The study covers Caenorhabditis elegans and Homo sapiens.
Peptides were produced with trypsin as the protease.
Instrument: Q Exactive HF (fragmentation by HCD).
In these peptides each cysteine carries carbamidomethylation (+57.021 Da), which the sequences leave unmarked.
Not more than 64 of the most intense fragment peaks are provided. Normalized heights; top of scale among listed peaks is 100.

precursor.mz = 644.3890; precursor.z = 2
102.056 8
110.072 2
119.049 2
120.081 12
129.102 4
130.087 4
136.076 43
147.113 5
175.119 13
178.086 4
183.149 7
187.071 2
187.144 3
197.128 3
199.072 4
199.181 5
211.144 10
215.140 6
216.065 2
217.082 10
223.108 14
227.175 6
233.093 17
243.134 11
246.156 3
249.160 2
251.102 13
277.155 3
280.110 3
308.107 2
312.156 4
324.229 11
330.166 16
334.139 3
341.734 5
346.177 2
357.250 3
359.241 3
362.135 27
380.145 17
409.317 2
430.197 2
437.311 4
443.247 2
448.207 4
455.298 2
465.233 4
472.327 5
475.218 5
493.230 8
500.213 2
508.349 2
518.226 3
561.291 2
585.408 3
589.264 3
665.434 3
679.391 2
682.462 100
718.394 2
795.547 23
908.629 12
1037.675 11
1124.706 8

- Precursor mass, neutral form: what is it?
  1286.763 Da, the result of (m/z minus 1.00728) times 2.

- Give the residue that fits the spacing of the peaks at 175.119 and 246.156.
  gap=71.037; residue=alanine (A); residue mass=71.037

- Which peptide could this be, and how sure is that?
  YSELLPIILAR
Estimated confidence: very high, 99%
Could also be: nothing close

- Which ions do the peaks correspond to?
  175.12  y1 +R
246.16  y2 +A
359.24  y3 +L
472.33  y4 +I
585.41  y5 +I
682.46  y6 +P
341.73  y6^2+
795.55  y7 +L
908.63  y8 +L
1037.68  y9 +E
1124.71  y10 +S
251.10  b2 +YS
380.15  b3 +E
493.23  b4 +L
455.30  y4-NH3
665.43  y6-NH3
233.09  b2-H2O
362.14  b3-H2O
475.22  b4-H2O
223.11  a2
465.23  a4
183.15  internal-LP-CO
199.07  internal-SE-H2O
199.18  internal-LL-CO
211.14  internal-LP
215.14  internal-EL-CO
217.08  internal-SE
227.18  internal-LL
243.13  internal-EL
312.16  internal-SEL-H2O
324.23  internal-LLP
330.17  internal-SEL
437.31  internal-LLPI
443.25  internal-SELL
508.35  internal-PIILA
102.06  imm E
136.08  imm Y

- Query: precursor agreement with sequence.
  The theoretical value, m/z 644.3872, yields a relative error of +2.8 ppm.

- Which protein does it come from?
  Uncharacterized protein F54F2.9 (F54F2.9, P34454, Caenorhabditis elegans), residues 184 to 194.

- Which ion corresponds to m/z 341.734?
  That peak, m/z 341.734, is y6^2+: the last 6 residues (PIILAR), charge 2+.

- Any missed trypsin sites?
  None present.